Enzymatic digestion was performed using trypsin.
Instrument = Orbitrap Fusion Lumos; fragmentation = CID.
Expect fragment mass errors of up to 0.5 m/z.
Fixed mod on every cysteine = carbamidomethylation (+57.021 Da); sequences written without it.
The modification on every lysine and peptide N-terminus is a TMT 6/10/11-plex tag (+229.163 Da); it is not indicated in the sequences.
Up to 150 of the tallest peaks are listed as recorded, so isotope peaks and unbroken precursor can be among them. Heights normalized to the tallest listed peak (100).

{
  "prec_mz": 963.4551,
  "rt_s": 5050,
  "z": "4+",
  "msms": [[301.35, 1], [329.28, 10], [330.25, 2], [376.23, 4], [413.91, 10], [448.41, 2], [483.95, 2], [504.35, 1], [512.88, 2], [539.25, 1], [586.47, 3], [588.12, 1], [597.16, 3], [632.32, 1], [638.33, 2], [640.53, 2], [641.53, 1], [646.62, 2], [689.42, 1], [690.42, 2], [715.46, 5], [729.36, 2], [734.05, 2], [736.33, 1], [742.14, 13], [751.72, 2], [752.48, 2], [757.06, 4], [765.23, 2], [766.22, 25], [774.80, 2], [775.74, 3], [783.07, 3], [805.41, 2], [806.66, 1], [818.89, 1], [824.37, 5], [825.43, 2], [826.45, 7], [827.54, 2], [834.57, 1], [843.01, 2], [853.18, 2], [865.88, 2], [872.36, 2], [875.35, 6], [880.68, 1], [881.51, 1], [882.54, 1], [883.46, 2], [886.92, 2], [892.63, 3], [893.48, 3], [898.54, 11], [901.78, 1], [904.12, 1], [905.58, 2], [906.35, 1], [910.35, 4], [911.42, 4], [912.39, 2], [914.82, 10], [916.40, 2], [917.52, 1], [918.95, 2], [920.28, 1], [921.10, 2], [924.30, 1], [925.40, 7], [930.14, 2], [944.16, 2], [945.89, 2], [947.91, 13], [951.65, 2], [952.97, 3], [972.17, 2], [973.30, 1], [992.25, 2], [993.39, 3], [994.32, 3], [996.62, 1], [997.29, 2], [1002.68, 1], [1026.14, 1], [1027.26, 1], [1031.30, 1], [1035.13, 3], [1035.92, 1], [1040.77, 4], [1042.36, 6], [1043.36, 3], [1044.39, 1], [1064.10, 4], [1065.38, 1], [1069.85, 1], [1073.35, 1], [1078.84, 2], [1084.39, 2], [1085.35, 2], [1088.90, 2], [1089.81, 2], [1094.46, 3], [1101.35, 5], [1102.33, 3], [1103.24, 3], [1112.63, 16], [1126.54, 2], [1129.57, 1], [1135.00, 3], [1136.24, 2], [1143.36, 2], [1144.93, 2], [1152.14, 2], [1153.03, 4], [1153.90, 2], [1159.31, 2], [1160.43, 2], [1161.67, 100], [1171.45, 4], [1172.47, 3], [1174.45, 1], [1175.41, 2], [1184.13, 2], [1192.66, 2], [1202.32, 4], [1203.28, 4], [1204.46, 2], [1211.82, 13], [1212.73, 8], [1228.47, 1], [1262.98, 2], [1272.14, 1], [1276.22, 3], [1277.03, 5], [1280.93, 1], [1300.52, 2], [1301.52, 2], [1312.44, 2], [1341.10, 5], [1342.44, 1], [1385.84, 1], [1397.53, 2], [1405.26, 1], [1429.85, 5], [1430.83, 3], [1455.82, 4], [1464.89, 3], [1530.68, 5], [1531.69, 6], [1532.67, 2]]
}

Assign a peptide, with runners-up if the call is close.
  VPPDGESMEEETPGSSVESLDASVQAS[+79.9663]PPQQK (prob. 85%)
  VPPDGESMEEETPGSSVES[+79.9663]LDASVQASPPQQK (prob. 10%)
These differ only in where the modification sits.

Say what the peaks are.
329.28 -> b1; 376.23 -> y1; 413.91 -> y5^2; 448.41 -> y6-98^2; 729.36 -> y4; 734.05 -> y12-98^2; 766.22 -> b12^2; 824.37 -> b6; 825.43 -> b6 isotope; 826.45 -> y5; 827.54 -> y5 isotope; 893.48 -> b7-18; 898.54 -> y15-98^2; 947.91 -> y16-98^2 or y15^2; 993.39 -> y6; 1042.36 -> b8; 1043.36 -> b8 isotope; 1094.46 -> y8-98; 1112.63 -> y19^2; 1171.45 -> b9; 1172.47 -> b9 isotope; 1211.82 -> y21^2; 1276.22 -> y22^2; 1530.68 -> b12; 1531.69 -> b12 isotope

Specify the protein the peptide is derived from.
Isoform 2 of Myomegalin (PDE4DIP, Q5VU43-2), residues 226 to 257 (not unique: other genes encoding it, 1).

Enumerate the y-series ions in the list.
y1, y4, y5, y6, y19, y21 and y22.

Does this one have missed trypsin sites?
Missed cleavages: none.

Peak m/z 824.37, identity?
m/z 824.37 is b6: the first 6 residues (VPPDGE), charge 1+.